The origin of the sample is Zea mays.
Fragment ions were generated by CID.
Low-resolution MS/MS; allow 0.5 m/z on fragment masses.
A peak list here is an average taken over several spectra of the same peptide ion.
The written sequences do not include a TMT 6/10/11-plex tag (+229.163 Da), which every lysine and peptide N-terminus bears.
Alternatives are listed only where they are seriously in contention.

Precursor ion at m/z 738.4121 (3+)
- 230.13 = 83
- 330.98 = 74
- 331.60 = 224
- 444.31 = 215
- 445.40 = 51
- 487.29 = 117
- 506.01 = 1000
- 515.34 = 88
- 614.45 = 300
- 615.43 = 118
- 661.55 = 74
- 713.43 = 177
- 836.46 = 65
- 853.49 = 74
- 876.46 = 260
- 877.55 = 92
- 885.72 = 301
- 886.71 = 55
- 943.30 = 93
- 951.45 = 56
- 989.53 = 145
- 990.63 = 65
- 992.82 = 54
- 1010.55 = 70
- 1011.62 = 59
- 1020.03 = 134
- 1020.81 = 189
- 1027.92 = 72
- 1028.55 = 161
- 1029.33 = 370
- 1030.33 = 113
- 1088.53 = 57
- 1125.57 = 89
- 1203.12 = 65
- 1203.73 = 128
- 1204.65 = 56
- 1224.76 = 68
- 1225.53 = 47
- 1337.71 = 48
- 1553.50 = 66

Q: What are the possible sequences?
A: VDAVVYLVDAYDKER
Posterior probability: 99%
Alternative assignments: none in contention

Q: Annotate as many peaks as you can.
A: 661.55 [y3], 331.60 [y3++], 1010.55 [y6], 506.01 [y6++], 1125.57 [y7], 1224.76 [y8], 1337.71 [y9], 885.72 [y13++], 943.30 [y14++], 444.31 [b2], 515.34 [b3], 614.45 [b4], 713.43 [b5], 876.46 [b6], 989.53 [b7], 1203.73 [b9], 1020.03 [b14++], 487.29 [a3], 445.40 [b2 M+1], 615.43 [b4 M+1], 877.55 [b6 M+1], 990.63 [b7 M+1], 1204.65 [b9 M+1]

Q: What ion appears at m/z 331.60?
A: What appears at m/z 331.60 is y3++, namely the last 3 residues (KER), charge 2+.

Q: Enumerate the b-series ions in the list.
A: b2, b3, b4, b5, b6, b7, b9 and b14.

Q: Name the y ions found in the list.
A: y3, y6, y7, y8, y9, y13 and y14.